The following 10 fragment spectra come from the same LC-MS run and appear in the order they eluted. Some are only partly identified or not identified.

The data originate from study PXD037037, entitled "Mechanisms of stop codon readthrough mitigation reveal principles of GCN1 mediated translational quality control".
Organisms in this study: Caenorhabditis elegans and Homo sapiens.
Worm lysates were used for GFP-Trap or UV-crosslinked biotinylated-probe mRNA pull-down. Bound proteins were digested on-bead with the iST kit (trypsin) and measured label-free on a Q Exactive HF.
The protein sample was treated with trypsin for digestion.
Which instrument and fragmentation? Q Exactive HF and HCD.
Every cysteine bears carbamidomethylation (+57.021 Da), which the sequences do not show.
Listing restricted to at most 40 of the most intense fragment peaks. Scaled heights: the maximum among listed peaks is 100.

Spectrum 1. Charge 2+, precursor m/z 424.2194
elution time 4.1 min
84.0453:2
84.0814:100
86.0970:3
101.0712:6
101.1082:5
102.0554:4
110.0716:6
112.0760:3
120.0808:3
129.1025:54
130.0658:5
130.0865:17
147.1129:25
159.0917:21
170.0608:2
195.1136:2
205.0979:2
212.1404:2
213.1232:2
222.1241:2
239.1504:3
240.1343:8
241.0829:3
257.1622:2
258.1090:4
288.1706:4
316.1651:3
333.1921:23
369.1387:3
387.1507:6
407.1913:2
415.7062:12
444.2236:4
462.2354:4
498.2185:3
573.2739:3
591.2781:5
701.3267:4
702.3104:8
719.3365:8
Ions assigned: -
Top candidate: not identified

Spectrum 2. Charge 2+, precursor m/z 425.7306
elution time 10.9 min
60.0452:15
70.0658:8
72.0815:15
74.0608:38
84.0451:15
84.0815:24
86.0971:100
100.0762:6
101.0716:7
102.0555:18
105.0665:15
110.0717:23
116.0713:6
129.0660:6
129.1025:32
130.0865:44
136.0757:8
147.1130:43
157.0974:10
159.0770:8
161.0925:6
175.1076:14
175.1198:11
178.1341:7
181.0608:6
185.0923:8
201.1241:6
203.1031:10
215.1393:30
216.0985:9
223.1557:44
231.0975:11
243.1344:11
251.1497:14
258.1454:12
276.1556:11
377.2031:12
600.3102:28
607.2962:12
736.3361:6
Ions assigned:
m/z 74.0608: a1
m/z 84.0451: E-H2O immonium
m/z 84.0815: K-NH3 immonium
m/z 86.0971: L/I immonium
m/z 102.0555: E immonium
m/z 129.1025: y1-H2O
m/z 130.0865: y1-NH3
m/z 147.1130: y1
m/z 159.0770: TG internal
m/z 175.1076: a2
m/z 185.0923: b2-H2O
m/z 203.1031: b2
m/z 215.1393: IT internal
m/z 231.0975: TE internal
m/z 258.1454: y2-H2O
m/z 276.1556: y2
m/z 377.2031: y3
Top candidate: TTTGITEK - 25%; alternatively HLSSHAAK - 15%; alternatively none of these - 60%
More than one peptide fits the precursor and some of the fragments.

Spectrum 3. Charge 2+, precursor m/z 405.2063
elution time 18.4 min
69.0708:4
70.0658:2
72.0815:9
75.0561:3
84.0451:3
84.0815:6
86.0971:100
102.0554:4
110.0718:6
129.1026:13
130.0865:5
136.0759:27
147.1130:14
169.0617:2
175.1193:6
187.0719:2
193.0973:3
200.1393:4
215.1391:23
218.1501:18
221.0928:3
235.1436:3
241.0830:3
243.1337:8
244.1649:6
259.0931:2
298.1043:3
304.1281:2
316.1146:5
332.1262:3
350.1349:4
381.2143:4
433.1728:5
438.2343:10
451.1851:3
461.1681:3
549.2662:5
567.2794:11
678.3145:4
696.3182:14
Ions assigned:
m/z 84.0451: E-H2O immonium
m/z 84.0815: K-NH3 immonium
m/z 86.0971: L/I immonium
m/z 102.0554: E immonium
m/z 129.1026: y1-H2O
m/z 130.0865: y1-NH3
m/z 136.0759: Y immonium
m/z 147.1130: y1
m/z 169.0617: EG-H2O internal
m/z 187.0719: EG internal
m/z 193.0973: GY-CO internal
m/z 200.1393: y2-H2O
m/z 215.1391: a2
m/z 218.1501: y2
m/z 221.0928: GY internal
m/z 241.0830: EE-H2O internal
m/z 243.1337: b2
m/z 259.0931: EE internal
m/z 298.1043: EEG-H2O internal
m/z 316.1146: EEG internal
m/z 332.1262: EGY-H2O internal
m/z 350.1349: EGY internal
m/z 381.2143: y3
m/z 438.2343: y4
m/z 549.2662: y5-H2O
m/z 567.2794: y5
m/z 678.3145: y6-H2O
m/z 696.3182: y6
Top candidate: IEEGYAK - 95%

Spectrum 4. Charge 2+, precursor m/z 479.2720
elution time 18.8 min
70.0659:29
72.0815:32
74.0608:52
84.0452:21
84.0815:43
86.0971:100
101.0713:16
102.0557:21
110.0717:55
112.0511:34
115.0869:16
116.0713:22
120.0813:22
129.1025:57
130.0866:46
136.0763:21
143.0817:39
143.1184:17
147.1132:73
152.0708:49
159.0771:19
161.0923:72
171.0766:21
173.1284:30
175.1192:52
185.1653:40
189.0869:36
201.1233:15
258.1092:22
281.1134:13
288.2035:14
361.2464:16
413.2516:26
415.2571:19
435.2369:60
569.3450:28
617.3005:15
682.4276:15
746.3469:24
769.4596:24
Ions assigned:
m/z 70.0659: P immonium
m/z 72.0815: V immonium
m/z 74.0608: a1
m/z 86.0971: L/I immonium
m/z 161.0923: a2
m/z 171.0766: b2-H2O
m/z 175.1192: y1
m/z 189.0869: b2
m/z 288.2035: y2
m/z 569.3450: y5
m/z 769.4596: y7
Top candidate: TSTVPPSLR - 50%; alternatively none of these - 50%

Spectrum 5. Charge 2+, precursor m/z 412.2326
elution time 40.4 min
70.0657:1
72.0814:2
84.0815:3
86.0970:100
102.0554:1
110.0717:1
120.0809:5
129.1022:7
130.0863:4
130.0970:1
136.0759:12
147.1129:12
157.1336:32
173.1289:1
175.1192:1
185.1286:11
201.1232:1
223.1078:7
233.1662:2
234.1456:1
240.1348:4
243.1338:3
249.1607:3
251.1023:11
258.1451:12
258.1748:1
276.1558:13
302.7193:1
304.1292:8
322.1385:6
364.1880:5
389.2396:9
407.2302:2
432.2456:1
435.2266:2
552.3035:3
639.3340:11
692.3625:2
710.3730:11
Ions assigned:
m/z 84.0815: K-NH3 immonium
m/z 86.0970: L/I immonium
m/z 102.0554: E immonium
m/z 129.1022: y1-H2O
m/z 130.0863: y1-NH3
m/z 136.0759: Y immonium
m/z 147.1129: y1
m/z 157.1336: a2
m/z 185.1286: b2
m/z 223.1078: SY-CO internal
m/z 243.1338: IE internal
m/z 251.1023: SY internal
m/z 258.1451: y2-H2O
m/z 276.1558: y2
m/z 304.1292: ASY-H2O internal
m/z 322.1385: ASY internal
m/z 364.1880: SYI internal
m/z 389.2396: y3
m/z 407.2302: a4
m/z 435.2266: b4
m/z 552.3035: y4
m/z 639.3340: y5
m/z 692.3625: y6-H2O
m/z 710.3730: y6
Top candidate: LASYIEK - 75%; alternatively LASYLEK - 20%
I/L variants: identical fragment masses.

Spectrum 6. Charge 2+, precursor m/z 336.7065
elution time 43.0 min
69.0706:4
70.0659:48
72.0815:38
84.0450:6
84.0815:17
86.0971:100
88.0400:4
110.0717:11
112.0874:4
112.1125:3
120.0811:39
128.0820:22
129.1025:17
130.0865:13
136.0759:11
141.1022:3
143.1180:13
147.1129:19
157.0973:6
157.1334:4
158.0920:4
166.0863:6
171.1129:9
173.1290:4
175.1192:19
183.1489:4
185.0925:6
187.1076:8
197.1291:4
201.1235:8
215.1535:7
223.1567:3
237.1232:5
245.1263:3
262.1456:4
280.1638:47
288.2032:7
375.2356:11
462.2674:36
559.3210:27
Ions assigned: -
Top candidate: no reliable match

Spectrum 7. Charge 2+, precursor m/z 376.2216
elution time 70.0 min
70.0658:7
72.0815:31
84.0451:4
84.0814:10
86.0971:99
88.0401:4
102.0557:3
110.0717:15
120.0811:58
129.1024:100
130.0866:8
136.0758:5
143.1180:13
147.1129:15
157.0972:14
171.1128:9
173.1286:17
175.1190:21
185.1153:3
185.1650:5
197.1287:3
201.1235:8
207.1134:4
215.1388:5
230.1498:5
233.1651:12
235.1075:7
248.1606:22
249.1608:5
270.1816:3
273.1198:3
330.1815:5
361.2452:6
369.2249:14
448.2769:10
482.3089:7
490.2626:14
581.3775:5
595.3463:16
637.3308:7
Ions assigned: -
Top candidate: unidentified

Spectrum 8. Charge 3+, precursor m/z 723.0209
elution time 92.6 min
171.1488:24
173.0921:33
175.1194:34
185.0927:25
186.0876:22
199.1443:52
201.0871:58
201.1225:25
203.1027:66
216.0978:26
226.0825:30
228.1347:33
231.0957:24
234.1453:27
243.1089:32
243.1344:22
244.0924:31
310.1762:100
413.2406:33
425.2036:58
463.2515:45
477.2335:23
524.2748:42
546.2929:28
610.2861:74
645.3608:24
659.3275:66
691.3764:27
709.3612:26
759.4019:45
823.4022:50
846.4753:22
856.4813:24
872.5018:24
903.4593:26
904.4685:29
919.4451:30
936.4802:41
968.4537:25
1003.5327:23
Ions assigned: -
Top candidate: unidentified

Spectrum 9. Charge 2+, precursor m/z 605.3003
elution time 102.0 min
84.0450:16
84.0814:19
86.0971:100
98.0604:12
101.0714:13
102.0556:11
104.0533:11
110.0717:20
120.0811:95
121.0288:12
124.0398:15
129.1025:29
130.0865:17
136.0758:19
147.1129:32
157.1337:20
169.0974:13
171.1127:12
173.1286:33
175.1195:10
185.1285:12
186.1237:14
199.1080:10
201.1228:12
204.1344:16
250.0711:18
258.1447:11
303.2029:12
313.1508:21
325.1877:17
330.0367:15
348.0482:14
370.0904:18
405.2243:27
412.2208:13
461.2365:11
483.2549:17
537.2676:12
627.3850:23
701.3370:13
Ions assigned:
m/z 84.0450: E-H2O immonium
m/z 84.0814: K-NH3 immonium
m/z 86.0971: L/I immonium
m/z 101.0714: a1
m/z 102.0556: E immonium
m/z 104.0533: M immonium
m/z 120.0811: F immonium
m/z 129.1025: y1-H2O
m/z 130.0865: y1-NH3
m/z 147.1129: y1
m/z 258.1447: y2-H2O
m/z 537.2676: y4
Top candidate: QSIMNVFNEK - 50%; alternatively none of these - 50%

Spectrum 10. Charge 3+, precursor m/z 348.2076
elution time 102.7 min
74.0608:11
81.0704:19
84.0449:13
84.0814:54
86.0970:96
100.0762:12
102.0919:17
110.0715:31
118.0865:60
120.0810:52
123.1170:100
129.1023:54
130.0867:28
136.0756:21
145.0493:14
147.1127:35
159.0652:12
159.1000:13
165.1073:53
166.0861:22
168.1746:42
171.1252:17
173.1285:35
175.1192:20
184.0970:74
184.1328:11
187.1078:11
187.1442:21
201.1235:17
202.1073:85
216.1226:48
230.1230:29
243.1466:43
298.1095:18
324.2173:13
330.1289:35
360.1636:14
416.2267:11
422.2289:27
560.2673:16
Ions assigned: -
Top candidate: unknown